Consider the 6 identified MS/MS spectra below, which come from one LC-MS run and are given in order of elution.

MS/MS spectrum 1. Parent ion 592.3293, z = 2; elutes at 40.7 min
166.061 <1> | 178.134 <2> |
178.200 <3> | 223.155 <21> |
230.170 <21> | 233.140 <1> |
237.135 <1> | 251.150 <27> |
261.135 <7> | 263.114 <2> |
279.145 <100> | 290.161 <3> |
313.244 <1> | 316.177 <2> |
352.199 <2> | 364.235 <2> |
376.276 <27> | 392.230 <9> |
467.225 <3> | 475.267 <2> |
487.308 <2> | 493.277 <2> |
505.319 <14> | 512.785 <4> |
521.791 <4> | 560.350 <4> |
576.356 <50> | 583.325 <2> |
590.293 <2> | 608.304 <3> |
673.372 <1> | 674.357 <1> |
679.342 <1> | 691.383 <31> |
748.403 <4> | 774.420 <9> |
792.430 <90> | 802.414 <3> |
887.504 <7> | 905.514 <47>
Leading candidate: (+42.01)-VHLTDAEK(+229.16)
Est. probability: 0.99
Formula: C49[13C]4H87N12[15N]O17
Precursor error: -0.6 ppm
Explained intensity: 91%
Interpreted peaks: y1+ at 376.276, y2+ at 505.319, y3+ at 576.356, y4+ at 691.383, y5+ at 792.430, y6+ at 905.514, y7++ at 521.791, b2+ at 279.145, b3+ at 392.230, b4+ at 493.277, b5+ at 608.304, b6+ at 679.342, y2-H2O+ at 487.308, y4-H2O+ at 673.372, y4-NH3+ at 674.357, y5-H2O+ at 774.420, y6-H2O+ at 887.504, y7-H2O++ at 512.785, b2-H2O+ at 261.135, b4-H2O+ at 475.267, b5-H2O+ at 590.293, a2+ at 251.150, a3+ at 364.235, prec-H2O++ at 583.325, int HLT at 352.199, int HLTD at 467.225, cleaved tag at 230.170

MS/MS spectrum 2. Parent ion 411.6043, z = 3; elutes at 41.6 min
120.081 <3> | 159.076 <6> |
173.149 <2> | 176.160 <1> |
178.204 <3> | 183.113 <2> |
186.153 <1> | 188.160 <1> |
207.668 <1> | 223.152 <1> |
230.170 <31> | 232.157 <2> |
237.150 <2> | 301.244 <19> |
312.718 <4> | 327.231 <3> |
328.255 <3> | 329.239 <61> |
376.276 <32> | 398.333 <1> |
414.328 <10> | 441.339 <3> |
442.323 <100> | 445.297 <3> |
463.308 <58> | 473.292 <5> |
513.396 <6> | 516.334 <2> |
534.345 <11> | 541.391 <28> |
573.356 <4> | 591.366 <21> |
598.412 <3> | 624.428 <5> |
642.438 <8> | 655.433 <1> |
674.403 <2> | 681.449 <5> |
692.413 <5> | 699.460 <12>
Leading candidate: (+229.16)-VIVTGASK(+229.16)
Est. probability: 0.99
Formula: C50[13C]8H103N11[15N]2O15
Precursor error: +0.4 ppm
Explained intensity: 92%
From protein: 11-beta-hydroxysteroid dehydrogenase 1 (Hsd11b1, P50172)
Position in protein: 37-44
Protein's organism: Mus musculus
Interpreted peaks: y1+ at 376.276, y2+ at 463.308, y2++ at 232.157, y3+ at 534.345, y4+ at 591.366, y5+ at 692.413, b1+ at 329.239, b2+ at 442.323, b3+ at 541.391, b4+ at 642.438, b5+ at 699.460, y2-H2O+ at 445.297, y2-H2O++ at 223.152, y3-H2O+ at 516.334, y4-H2O+ at 573.356, y5-H2O+ at 674.403, b4-H2O+ at 624.428, b5-H2O+ at 681.449, a1+ at 301.244, a2+ at 414.328, a3+ at 513.396, int TG at 159.076, cleaved tag at 230.170

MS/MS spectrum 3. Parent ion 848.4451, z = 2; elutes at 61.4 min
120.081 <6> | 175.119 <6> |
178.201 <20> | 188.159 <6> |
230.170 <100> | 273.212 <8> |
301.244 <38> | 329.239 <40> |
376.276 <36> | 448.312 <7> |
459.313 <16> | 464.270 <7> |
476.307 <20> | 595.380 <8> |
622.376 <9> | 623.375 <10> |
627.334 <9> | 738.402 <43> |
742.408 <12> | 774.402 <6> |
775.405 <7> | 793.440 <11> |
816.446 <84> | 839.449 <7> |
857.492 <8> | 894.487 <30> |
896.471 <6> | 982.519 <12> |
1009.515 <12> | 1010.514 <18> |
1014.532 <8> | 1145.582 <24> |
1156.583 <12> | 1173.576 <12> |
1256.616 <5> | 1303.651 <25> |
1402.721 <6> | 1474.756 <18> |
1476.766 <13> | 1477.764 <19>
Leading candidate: (+229.16)-VFFDTGNYM(+15.99)K(+229.16)
Est. probability: 0.99
Formula: C73[13C]8H120N14[15N]2O21S
Precursor error: +0.7 ppm
Explained intensity: 80%
From protein: UDP-glucuronosyltransferase (Ugt1a5, B2RT14)
Position in protein: 94-103
Protein's organism: Mus musculus
Interpreted peaks: y1+ at 376.276, b1+ at 329.239, b2+ at 476.307, b3+ at 623.375, b4+ at 738.402, b5+ at 839.449, b6+ at 896.471, b7+ at 1010.514, b8+ at 1173.576, y2-CH4SO+ at 459.313, y3-CH4SO+ at 622.376, y5-CH4SO+ at 793.440, y6-CH4SO+ at 894.487, y7-CH4SO+ at 1009.515, y8-CH4SO+ at 1156.583, y9-CH4SO+ at 1303.651, b9-CH4SO+ at 1256.616, a1+ at 301.244, a2+ at 448.312, a3+ at 595.380, a7+ at 982.519, a8+ at 1145.582, prec-CH4SO++ at 816.446, Imm-F at 120.081, cleaved tag at 230.170

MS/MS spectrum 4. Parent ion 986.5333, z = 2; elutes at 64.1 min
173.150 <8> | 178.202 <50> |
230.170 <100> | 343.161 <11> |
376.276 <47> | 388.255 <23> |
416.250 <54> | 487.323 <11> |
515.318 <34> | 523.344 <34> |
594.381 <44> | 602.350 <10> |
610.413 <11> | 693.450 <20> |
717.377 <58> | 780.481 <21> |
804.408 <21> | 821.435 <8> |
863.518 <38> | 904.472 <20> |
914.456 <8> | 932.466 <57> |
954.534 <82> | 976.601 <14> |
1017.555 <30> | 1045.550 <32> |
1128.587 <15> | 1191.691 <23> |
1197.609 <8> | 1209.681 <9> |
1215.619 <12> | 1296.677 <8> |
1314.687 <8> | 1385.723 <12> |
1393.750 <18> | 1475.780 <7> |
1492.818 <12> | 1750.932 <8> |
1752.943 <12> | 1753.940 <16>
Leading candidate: (+229.16)-WVSDSQIM(+15.99)SVAFK(+229.16)
Est. probability: 0.99
Formula: C84[13C]8H144N18[15N]2O25S
Precursor error: -1.1 ppm
Explained intensity: 85%
From protein: Macrophage mannose receptor 1 (Mrc1, Q61830)
Position in protein: 60-72
Protein's organism: Mus musculus
Interpreted peaks: y1+ at 376.276, y2+ at 523.344, y3+ at 594.381, y4+ at 693.450, y5+ at 780.481, b1+ at 416.250, b2+ at 515.318, b3+ at 602.350, b4+ at 717.377, b5+ at 804.408, b6+ at 932.466, b7+ at 1045.550, y6-CH4SO+ at 863.518, y7-CH4SO+ at 976.601, y9-CH4SO+ at 1191.691, y11-CH4SO+ at 1393.750, y12-CH4SO+ at 1492.818, b6-H2O+ at 914.456, b8-CH4SO+ at 1128.587, b9-CH4SO+ at 1215.619, b10-CH4SO+ at 1314.687, b11-CH4SO+ at 1385.723, a1+ at 388.255, a2+ at 487.323, a6+ at 904.472, a7+ at 1017.555, prec-CH4SO++ at 954.534, cleaved tag at 230.170

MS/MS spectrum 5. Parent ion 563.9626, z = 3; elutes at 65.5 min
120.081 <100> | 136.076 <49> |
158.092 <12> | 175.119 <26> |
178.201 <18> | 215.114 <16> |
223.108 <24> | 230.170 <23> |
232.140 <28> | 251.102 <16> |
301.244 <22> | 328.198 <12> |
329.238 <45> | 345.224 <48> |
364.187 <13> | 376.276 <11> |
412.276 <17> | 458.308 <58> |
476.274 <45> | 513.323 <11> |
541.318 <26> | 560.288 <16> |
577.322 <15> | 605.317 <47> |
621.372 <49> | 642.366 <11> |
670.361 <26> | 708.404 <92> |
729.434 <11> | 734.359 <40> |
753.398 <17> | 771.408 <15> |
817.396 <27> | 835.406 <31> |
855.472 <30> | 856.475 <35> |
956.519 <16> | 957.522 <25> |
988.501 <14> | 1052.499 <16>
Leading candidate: (+229.16)-VM(+15.99)EETFSYLLGR
Est. probability: 0.99
Formula: C73[13C]4H121N16[15N]O23S
Precursor error: +0.8 ppm
Explained intensity: 84%
From protein: Arginase-1 (Arg1, Q61176)
Position in protein: 211-222
Protein's organism: Mus musculus
Interpreted peaks: y1+ at 175.119, y2+ at 232.140, y3+ at 345.224, y4+ at 458.308, y5+ at 621.372, y6+ at 708.404, y7+ at 855.472, y8+ at 956.519, b1+ at 329.238, b2+ at 476.274, b3+ at 605.317, b4+ at 734.359, b5+ at 835.406, y1-NH3+ at 158.092, y2-NH3+ at 215.114, y3-NH3+ at 328.198, b2-CH4SO+ at 412.276, b3-CH4SO+ at 541.318, b4-CH4SO+ at 670.361, b5-CH4SO+ at 771.408, b5-H2O+ at 817.396, a1+ at 301.244, a3+ at 577.322, int SY-CO at 223.108, int SY at 251.102, int SYL at 364.187, Imm-F at 120.081, Imm-Y at 136.076, cleaved tag at 230.170

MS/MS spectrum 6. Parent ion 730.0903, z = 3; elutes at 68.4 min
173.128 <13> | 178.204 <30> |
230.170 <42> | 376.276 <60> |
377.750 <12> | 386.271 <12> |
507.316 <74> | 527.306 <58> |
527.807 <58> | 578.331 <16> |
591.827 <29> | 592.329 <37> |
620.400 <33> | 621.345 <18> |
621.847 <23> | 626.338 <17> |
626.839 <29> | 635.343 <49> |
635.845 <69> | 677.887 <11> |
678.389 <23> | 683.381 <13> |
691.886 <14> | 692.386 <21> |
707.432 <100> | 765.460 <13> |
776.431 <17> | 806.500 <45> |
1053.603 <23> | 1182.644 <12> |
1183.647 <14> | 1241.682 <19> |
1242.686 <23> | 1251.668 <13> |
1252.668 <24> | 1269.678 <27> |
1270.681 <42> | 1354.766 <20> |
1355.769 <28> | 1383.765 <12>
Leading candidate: (+229.16)-RPWIVGDESIVSLMK(+229.16)
Est. probability: 0.99
Formula: C94[13C]8H168N22[15N]2O26S
Precursor error: -0.0 ppm
Explained intensity: 76%
From protein: Kynureninase (Kynu, Q9CXF0)
Position in protein: 107-121
Protein's organism: Mus musculus
Interpreted peaks: y1+ at 376.276, y2+ at 507.316, y3+ at 620.400, y4+ at 707.432, y5+ at 806.500, b1+ at 386.271, b7+ at 1053.603, b7++ at 527.306, b8+ at 1182.644, b8++ at 591.827, b9+ at 1269.678, b9++ at 635.343, b10++ at 691.886, b4-NH3+ at 765.460, b9-H2O+ at 1251.668, b9-H2O++ at 626.338, a9+ at 1241.682, cleaved tag at 230.170, b7++ iso1 at 527.807, b8++ iso1 at 592.329, b9++ iso1 at 635.845, b10++ iso1 at 692.386, b8+ iso1 at 1183.647, a9+ iso1 at 1242.686, b9+ iso1 at 1270.681

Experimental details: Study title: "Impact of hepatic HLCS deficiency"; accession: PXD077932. The specimen is from Mus musculus. Digested with trypsin. These are HCD spectra acquired on Orbitrap Fusion Lumos.